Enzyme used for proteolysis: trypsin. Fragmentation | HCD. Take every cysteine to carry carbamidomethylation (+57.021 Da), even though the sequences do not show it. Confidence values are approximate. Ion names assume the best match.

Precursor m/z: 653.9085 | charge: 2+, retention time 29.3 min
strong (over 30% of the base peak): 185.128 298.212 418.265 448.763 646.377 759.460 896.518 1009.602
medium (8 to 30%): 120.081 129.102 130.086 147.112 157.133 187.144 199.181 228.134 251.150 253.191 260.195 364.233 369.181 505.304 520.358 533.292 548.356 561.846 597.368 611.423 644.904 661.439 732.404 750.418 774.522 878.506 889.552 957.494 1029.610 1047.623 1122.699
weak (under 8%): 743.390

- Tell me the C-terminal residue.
  K, that is, lysine.

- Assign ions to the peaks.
  147.112: y1 +K
260.195: y2 +I
418.265: y4 +GT
533.292: y5 +N(+0.98)
646.377: y6 +I
759.460: y7 +L
896.518: y8 +H
448.763: y8^2
1009.602: y9 +L
505.304: y9^2
561.846: y10^2 +I
597.368: y11^2 +A
185.128: b2 +LA
298.212: b3 +I
548.356: b5 +LH
661.439: b6 +L
774.522: b7 +I
889.552: b8 +N(+0.98)
1047.623: b10 +GT
129.102: y1-18
130.086: y1-17
878.506: y8-18
1029.610: b10-18
157.133: a2
520.358: a5
644.904: precursor-18^2
251.150: internal LH
364.233: internal ILH

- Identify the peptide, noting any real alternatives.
  LAILHLIN(+0.98)GTIK - 0.99

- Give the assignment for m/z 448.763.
  The ion at m/z 448.763 is y8^2, corresponding to the last 8 residues (HLINGTIK), charge 2+.